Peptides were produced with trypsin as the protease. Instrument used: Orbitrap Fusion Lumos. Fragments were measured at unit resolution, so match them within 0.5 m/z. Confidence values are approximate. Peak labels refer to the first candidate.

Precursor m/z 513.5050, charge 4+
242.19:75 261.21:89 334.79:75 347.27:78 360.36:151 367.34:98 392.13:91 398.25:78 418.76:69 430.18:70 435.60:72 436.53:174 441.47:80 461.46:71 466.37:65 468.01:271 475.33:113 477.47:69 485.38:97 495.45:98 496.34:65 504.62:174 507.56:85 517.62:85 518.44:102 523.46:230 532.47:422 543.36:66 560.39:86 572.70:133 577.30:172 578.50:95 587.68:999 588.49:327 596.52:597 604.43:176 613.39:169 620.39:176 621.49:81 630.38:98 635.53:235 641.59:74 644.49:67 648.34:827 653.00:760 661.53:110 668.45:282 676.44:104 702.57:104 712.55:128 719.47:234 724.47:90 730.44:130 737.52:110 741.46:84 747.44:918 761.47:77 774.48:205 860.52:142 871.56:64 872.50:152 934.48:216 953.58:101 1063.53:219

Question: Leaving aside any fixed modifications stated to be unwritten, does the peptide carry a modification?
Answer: Yes, the peptide is modified: carbamidomethylation on C11.

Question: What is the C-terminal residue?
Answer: It is arginine (R).

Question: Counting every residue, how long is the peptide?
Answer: Length: 18 residues.

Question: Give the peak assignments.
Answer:
  347.27 y_3 +GDR
  475.33 y_4 +K
  604.43 y_5 +E
  774.48 y_7 +GI
  934.48 y_8 +C[+57.0215]
  468.01 y_8^2+
  1063.53 y_9 +E
  532.47 y_9^2+
  596.52 y_10^2+ +Q
  398.25 y_10^3+
  653.00 y_11^2+ +L
  435.60 y_11^3+
  702.57 y_12^2+ +V
  577.30 b_5
  648.34 b_6 +A
  747.44 b_7 +V
  860.52 b_8 +L
  724.47 b_13^2+
  523.46 y_9-H2O^2+
  730.44 b_7-NH3
  872.50 b_16-H2O^2+
  719.47 a_7
  630.38 b_6-H2O or b_11-H2O^2+

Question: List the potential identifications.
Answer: ADRFSAVLQEC[+57.0215]GIEKGDR 99%